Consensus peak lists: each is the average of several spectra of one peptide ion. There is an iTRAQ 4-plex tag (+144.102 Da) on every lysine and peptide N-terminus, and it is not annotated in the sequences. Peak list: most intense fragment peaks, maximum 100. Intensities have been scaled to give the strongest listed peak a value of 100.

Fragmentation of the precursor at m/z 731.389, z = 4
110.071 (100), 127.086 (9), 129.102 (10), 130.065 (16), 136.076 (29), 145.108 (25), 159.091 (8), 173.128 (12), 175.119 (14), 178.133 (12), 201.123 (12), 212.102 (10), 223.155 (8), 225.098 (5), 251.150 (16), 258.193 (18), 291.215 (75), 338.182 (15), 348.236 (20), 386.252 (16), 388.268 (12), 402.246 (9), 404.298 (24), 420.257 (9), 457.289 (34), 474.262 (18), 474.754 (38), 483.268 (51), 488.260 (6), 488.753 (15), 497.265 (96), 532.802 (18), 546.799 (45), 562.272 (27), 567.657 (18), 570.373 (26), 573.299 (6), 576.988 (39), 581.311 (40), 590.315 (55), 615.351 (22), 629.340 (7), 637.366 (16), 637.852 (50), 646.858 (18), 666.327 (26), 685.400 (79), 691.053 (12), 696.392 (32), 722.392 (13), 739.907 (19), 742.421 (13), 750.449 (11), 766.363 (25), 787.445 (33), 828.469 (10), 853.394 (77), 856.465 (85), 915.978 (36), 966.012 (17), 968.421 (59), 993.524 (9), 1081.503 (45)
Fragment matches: 110.07 [imm H], 136.08 [imm Y], 145.11 [whole tag], 173.13 [internal-SL-28], 175.12 [y(1)], 201.12 [internal-SL], 223.16 [internal-LH-28], 225.10 [internal-SH], 251.15 [internal-LH], 258.19 [b(1)], 338.18 [y(2)], 386.25 [b(2)], 457.29 [b(3)], 488.26 [b(8)-18(2+)], 488.75 [b(8)-17(2+)], 497.27 [b(8)(2+)], 546.80 [b(9)(2+)], 562.27 [y(4)], 570.37 [b(4)], 576.99 [b(15)(3+)], 581.31 [b(10)-18(2+)], 590.32 [b(10)(2+)], 637.85 [b(11)-18(2+)], 646.86 [b(11)(2+)], 666.33 [y(11)(2+)], 685.40 [b(5)], 696.39 [b(12)(2+)], 739.91 [b(13)(2+)], 742.42 [b(6)], 766.36 [y(6)], 787.45 [b(14)-18(2+)], 828.47 [a(7)], 853.39 [y(7)], 856.47 [b(7)], 915.98 [y(16)(2+)], 968.42 [y(8)], 993.52 [b(8)], 1081.50 [y(9)]
Call: LQALDGNHVSLVSLHLLDSGFSHYR
Confidence: 99%
Modified residues: only the fixed ones
Formula: C128[13C]3H204N37[15N]O38
Matched intensity: 73%
Cleavages seen: 22 of 24
Source protein: Proliferating cell nuclear antigen 1 (PCNA1, P61074)
Location: 37-61
Residues the ladder does not order: G20-F21, S22-H23

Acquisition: The sample is from Plasmodium falciparum. Dissociation method: HCD.